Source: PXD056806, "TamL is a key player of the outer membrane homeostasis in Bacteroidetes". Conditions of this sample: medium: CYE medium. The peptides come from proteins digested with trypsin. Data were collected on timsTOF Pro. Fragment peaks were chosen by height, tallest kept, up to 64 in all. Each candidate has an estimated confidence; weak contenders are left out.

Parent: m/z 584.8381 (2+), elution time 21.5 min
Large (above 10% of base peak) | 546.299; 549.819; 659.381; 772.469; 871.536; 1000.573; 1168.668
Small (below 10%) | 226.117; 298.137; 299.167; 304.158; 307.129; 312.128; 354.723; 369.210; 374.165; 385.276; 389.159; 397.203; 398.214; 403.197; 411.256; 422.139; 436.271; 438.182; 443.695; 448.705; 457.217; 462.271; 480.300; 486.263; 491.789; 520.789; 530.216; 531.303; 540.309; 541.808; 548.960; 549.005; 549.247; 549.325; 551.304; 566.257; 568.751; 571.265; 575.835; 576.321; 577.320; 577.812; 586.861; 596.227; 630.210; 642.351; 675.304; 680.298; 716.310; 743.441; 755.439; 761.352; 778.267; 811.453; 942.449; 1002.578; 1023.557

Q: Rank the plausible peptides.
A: APEVILRNEK, 99%

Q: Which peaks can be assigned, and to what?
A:
546.299 y4
659.381 y5
772.469 y6
871.536 y7
436.271 y7^2
1000.573 y8
549.325 y9^2
298.137 b3
397.203 b4
642.351 y5-NH3
755.439 y6-NH3
491.789 y8-H2O^2
540.309 y9-H2O^2
369.210 a4
575.835 parent-H2O^2
576.321 parent-NH3^2
1168.668 parent

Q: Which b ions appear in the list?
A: b3 and b4.